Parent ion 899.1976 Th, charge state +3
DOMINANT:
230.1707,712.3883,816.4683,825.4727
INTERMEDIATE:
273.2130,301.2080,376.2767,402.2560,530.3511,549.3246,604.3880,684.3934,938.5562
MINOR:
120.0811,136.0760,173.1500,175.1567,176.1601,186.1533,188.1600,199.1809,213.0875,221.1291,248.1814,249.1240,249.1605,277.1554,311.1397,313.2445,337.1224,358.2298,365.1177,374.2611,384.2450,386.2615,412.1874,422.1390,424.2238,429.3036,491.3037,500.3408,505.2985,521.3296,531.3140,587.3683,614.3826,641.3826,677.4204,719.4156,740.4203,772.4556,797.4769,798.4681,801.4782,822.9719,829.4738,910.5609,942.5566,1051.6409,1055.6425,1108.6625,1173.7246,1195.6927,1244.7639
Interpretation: (+229.16)-ATFYLLIGSANAAK(+229.16)PDLDK(+229.16) (confidence 0.99)
Modified residues: a TMT 6/10/11-plex tag on the N-terminus, a TMT 6/10/11-plex tag on K14 and a TMT 6/10/11-plex tag on K19
Theoretical neutral mass: 2694.5565 Da
Precursor mass error: +5.4 ppm
Intensity explained: 84%
Backbone bonds with an ion: 16 of 18
Measured neutral mass: 2694.571 Da
Peak assignments: whole tag = 230.1707, b4 = 712.3883, b5 = 825.4727, y5 = 816.4683, y1 = 376.2767, b6 = 938.5562, b3 = 549.3246, b2 = 402.2560, b1 = 301.2080, y3 = 604.3880, a1 = 273.2130, a4 = 684.3934, immonium Y = 136.0760, a3 = 521.3296, b7 = 1051.6409, a5 = 797.4769, a2 = 374.2611, immonium F = 120.0811, internal TFY = 412.1874, y2 = 491.3037, internal TF = 249.1240, y6^2 = 587.3683, b8 = 1108.6625, internal NAAK(+229.16) = 614.3826, y4 = 719.4156, internal FY = 311.1397, internal YL = 277.1554, a6 = 910.5609, internal YL-28 = 249.1605, b3-18 = 531.3140, internal AAK(+229.16) = 500.3408, y6 = 1173.7246, internal PD = 213.0875, internal TF-28 = 221.1291, y12^2 = 822.9719, y7 = 1244.7639, internal AK(+229.16) = 429.3036, internal FYL = 424.2238, internal AK(+229.16)PD = 641.3826, b2-18 = 384.2450, b9 = 1195.6927

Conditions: The material is from Mus musculus. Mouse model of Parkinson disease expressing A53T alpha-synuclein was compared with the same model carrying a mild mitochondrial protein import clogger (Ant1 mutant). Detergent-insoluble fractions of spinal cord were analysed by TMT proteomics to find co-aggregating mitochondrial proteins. Recorded for this sample: material: spinal cord, Triton X-100 insoluble fraction; extract: 0.5% Triton X-100 insoluble fraction. The protein sample was treated with trypsin for digestion. Note that the instrument was Orbitrap Fusion Lumos.